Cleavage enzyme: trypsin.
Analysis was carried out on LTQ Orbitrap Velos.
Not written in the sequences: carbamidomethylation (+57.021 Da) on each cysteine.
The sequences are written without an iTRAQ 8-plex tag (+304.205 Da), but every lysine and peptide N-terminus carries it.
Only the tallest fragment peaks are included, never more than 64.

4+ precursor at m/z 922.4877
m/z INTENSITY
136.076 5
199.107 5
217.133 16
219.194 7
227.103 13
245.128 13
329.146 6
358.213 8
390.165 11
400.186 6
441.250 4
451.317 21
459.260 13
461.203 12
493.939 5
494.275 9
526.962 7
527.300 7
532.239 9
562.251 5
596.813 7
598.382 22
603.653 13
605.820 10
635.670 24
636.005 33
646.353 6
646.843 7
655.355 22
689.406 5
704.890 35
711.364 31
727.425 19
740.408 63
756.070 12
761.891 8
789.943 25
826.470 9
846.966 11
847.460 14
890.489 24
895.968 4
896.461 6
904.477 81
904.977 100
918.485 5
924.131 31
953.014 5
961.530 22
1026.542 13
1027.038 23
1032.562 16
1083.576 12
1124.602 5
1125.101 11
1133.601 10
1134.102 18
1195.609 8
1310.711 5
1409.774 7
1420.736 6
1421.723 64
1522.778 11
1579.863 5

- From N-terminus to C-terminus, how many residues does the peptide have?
  28 amino acid residues.

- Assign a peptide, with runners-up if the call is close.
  {"AALEHPDATVVAVNDPFLTPEYAAYQ[+0.9840]FK": 0.99}

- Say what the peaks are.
  451.32 [y1 +K]; 598.38 [y2 +F]; 727.43 [y3 +Q[+0.9840]]; 890.49 [y4 +Y]; 961.53 [y5 +A]; 1032.56 [y6 +A]; 1421.72 [y9 +PEY]; 711.36 [y9²⁺]; 1522.78 [y10 +T]; 761.89 [y10²⁺]; 689.41 [b4]; 826.47 [b5 +H]; 605.82 [b9²⁺]; 655.36 [b10²⁺ +V]; 704.89 [b11²⁺ +V]; 740.41 [b12²⁺ +A]; 789.94 [b13²⁺ +V]; 846.97 [b14²⁺ +N]; 904.48 [b15²⁺ +D]; 953.01 [b16²⁺ +P]; 1026.54 [b17²⁺ +F]; 1133.60 [b19²⁺ +LT]; 596.81 [b9-H2O²⁺]; 646.35 [b10-H2O²⁺]; 895.97 [b15-NH3²⁺]; 1124.60 [b19-H2O²⁺]; 1125.10 [b19-NH3²⁺]; 199.11 [int. TP]; 217.13 [int. PF-CO]; 227.10 [int. PE]; 245.13 [int. PF]; 329.15 [int. VND]; 358.21 [int. PFL]; 390.17 [int. PEY]; 459.26 [int. PFLT]; 461.20 [int. PEYA]; 532.24 [int. PEYAA]; 136.08 [Y immonium]; 847.46 [b14²⁺ iso1]; 904.98 [b15²⁺ iso1]; 1027.04 [b17²⁺ iso1]; 1134.10 [b19²⁺ iso1]

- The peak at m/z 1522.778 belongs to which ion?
  It is y10 at m/z 1522.778: the last 10 residues (TPEYAAYQFK), charge 1+.